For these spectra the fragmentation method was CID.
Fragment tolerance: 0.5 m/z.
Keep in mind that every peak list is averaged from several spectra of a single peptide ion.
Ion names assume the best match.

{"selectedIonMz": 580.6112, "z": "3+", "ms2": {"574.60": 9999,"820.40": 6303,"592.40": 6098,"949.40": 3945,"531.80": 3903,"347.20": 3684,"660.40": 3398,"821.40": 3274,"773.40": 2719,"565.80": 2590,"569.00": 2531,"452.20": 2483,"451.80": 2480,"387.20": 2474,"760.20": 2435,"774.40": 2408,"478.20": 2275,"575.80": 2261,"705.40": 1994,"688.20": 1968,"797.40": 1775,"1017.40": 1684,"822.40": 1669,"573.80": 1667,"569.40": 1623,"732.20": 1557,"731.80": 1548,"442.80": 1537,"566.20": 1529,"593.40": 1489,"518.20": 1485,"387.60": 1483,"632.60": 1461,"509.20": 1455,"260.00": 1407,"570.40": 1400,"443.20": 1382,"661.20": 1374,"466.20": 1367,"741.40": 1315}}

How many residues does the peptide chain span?
It has 15 residues.

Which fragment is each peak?
347.20 y3 +SLK, 478.20 y4 +M, 592.40 y5 +N, 705.40 y6 +L, 820.40 y7 +D, 949.40 y8 +E, 531.80 y9^2 +L, 518.20 b9^2, 466.20 y8-18^2, 451.80 b8-18^2, 1017.40 b9-18, 509.20 b9-18^2, 565.80 b10-18^2, 731.80 b13-18^2, 387.20 b7-18^2 or b3-18, 593.40 y5 iso1, 821.40 y7 iso1

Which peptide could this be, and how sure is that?
EKM[+15.9949]DSALEDLNMSLK (0.99)